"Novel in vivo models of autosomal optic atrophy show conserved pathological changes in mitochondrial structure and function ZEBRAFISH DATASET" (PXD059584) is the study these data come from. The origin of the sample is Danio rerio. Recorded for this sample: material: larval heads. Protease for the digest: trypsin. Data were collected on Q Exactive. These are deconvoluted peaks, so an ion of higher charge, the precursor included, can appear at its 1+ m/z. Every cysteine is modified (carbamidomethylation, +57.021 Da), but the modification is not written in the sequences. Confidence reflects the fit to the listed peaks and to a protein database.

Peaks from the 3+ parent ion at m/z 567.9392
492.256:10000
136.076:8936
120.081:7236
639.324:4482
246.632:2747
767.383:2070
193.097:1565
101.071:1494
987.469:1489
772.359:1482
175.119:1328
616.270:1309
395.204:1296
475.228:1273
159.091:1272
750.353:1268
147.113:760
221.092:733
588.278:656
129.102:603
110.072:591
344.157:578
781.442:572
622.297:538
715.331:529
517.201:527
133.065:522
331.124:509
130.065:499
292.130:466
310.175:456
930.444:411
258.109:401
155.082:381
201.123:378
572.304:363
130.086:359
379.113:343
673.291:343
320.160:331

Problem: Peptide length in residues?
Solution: Peptide length = 15 residues.

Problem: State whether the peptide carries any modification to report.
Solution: Yes (deamidation on N2).

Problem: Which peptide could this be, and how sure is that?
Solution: VN(+0.98)SGAWVGYQFPGYR
Match confidence: 0.95
Other contenders: none

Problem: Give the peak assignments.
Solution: 101.07 imm(Q), 120.08 imm(F), 136.08 imm(Y), 155.08 internal-PG, 159.09 imm(W), 175.12 y1, 193.10 internal-GY-CO, 221.09 internal-GY, 246.63 y4++, 292.13 internal-YQ, 320.16 internal-VGY, 331.12 internal-N(+0.98)SGA, 395.20 y3, 475.23 y4-NH3, 492.26 y4, 588.28 a6, 616.27 b6, 622.30 y5-NH3, 639.32 y5, 750.35 y6-NH3, 767.38 y6, 772.36 b8, 930.44 y7, 987.47 y8

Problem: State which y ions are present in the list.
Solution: y1, y3, y4, y5, y6, y7 and y8.

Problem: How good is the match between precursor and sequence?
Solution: Since the calculated m/z is 567.9388, the error works out to +0.6 ppm.

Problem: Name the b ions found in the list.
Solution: b6 and b8.